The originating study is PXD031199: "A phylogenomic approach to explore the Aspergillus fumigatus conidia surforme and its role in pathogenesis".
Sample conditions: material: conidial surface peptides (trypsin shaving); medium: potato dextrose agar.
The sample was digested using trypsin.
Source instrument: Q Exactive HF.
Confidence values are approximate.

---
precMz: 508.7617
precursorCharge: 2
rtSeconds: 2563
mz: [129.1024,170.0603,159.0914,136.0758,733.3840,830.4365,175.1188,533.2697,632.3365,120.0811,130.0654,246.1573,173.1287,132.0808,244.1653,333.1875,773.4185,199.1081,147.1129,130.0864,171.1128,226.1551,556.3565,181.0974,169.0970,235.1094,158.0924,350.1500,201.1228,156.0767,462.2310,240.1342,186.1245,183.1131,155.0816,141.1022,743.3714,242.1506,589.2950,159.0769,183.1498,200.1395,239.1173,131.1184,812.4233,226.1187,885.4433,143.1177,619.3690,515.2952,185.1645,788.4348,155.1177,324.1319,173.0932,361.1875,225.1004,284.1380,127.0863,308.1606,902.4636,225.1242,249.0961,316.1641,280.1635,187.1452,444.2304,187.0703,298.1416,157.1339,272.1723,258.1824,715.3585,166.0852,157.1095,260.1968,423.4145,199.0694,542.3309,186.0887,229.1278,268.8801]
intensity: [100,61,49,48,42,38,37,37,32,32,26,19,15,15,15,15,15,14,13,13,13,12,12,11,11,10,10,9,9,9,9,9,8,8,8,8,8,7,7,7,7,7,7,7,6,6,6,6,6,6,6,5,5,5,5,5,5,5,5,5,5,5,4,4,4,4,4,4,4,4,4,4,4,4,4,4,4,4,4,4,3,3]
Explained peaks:
157.1095: y1-H2O
158.0924: y1-NH3
159.0914: imm. W
175.1188: y1
229.1278: y2-NH3
246.1573: y2
284.1380: b2
308.1606: y6-NH3++
316.1641: y3-NH3
333.1875: y3
462.2310: y4
533.2697: y5
632.3365: y6
733.3840: y7
812.4233: y8-H2O
830.4365: y8
Interpretation: WPTVAESAR 99%
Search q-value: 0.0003
Observed mass: 1015.509 Da
Stretches of unproven order: none